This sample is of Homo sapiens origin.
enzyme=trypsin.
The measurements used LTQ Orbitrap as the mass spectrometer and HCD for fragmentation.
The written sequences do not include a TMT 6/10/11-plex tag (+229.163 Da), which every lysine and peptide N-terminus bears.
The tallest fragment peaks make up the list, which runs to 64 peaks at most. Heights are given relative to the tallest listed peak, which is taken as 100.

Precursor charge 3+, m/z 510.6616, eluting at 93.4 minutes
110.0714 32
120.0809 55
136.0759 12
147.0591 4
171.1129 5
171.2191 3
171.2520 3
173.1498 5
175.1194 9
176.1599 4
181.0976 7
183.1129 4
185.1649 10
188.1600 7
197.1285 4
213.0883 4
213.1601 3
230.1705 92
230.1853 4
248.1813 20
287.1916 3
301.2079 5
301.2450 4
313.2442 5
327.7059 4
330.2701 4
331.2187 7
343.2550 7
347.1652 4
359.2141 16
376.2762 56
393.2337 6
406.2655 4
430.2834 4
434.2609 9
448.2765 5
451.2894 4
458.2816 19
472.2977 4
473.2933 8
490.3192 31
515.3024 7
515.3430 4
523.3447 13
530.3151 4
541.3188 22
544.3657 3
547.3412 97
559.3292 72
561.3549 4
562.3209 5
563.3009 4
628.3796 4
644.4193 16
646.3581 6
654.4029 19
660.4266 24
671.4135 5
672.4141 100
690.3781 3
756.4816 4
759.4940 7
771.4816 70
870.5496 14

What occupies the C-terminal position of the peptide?
Lysine [K].

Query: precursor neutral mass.
1528.963 Da = 3 × (m/z − 1.00728).

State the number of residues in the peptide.
10 amino acid residues.

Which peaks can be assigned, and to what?
m/z 171.1129: LG internal
m/z 185.1649: IV-CO internal
m/z 213.1601: IV internal
m/z 230.1705: intact tag
m/z 331.2187: a1+
m/z 359.2141: b1+
m/z 376.2762: y1+
m/z 430.2834: a2+
m/z 458.2816: b2+
m/z 473.2933: y2-NH3+
m/z 490.3192: y2+
m/z 530.3151: y3-NH3+
m/z 541.3188: b3-H2O+
m/z 547.3412: y3+
m/z 559.3292: b3+
m/z 644.4193: a4+
m/z 654.4029: b4-H2O+
m/z 660.4266: y4+
m/z 672.4141: b4+
m/z 759.4940: y5+
m/z 771.4816: b5+
m/z 870.5496: b6+

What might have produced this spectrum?
EVTIVVLGNK
Match probability: 0.99

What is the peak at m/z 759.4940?
mz=759.4940; ion=y5+; description=the last 5 residues (VLGNK), charge 1+